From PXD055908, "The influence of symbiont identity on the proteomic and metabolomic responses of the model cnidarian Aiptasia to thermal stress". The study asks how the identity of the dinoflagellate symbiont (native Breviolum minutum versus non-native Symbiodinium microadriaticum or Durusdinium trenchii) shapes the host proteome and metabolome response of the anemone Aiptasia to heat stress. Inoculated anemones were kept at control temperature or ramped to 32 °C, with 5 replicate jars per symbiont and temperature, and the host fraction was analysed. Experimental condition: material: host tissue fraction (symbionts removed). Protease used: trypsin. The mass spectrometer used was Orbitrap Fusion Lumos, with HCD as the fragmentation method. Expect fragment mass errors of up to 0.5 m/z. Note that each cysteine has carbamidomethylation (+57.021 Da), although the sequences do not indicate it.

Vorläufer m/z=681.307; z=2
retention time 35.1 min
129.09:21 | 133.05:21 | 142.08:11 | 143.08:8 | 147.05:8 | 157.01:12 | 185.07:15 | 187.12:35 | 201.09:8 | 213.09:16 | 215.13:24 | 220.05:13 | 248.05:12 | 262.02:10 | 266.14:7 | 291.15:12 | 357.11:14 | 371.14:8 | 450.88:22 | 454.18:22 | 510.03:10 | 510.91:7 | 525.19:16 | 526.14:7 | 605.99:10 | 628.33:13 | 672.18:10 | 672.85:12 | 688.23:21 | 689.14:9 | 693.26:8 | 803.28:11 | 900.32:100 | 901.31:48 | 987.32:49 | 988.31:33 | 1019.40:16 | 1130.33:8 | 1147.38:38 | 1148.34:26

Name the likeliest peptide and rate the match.
LTCSPDYAYGSK 99%

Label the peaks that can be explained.
  129.09 y1-H2O+
  147.05 y1+
  187.12 a2+
  215.13 b2+
  291.15 y3+
  357.11 b3-H2O+
  450.88 y8++
  454.18 y4+
  525.19 y5+
  526.14 y5+ isotope
  672.18 parent-H2O++
  688.23 y6+
  689.14 y6+ isotope
  803.28 y7+
  900.32 y8+
  901.31 y8+ isotope
  987.32 y9+
  988.31 y9+ isotope
  1130.33 y10-NH3+
  1147.38 y10+
  1148.34 y10+ isotope

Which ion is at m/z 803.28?
At m/z 803.28 the ion is y7+, which denotes the last 7 residues (DYAYGSK), charge 1+.